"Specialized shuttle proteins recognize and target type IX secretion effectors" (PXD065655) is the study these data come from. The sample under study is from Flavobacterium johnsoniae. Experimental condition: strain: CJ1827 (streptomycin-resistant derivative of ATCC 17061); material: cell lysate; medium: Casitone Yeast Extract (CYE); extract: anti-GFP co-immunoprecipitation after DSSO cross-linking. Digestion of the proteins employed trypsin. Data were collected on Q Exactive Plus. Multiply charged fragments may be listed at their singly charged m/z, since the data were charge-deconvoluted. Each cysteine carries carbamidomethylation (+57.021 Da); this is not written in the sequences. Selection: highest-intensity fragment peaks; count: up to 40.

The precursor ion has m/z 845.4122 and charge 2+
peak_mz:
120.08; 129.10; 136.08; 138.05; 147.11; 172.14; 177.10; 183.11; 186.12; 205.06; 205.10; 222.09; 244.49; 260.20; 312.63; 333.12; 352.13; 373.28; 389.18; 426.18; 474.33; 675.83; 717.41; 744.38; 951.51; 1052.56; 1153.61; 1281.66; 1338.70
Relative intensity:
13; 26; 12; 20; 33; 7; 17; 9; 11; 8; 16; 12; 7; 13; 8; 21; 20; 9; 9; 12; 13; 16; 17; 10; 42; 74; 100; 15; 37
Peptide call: GFM[Oxidation]GQTTSFNETLIK
Reliability: near certain
Formula: C74H116N18O25S
Precursor error: +1.1 ppm
Explained intensity: 78%
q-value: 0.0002
From protein: Asparagine synthetase B (SAMN05444388_10314, A0A1M5KC50)
Protein's organism: Flavobacterium johnsoniae
Stretches of unproven order: G1-F2, S8-F9, N10-E11
Labelled peaks: F immonium = 120.08, y1-H2O = 129.10, y1 = 147.11, a2 = 177.10, int(M[Oxidation]G) = 205.06, b2 = 205.10, y2 = 260.20, int(M[Oxidation]GQ) = 333.12, b3 = 352.13, y3 = 373.28, y4 = 474.33, y6 = 717.41, y8 = 951.51, y9 = 1052.56, y10 = 1153.61, y11 = 1281.66, y12 = 1338.70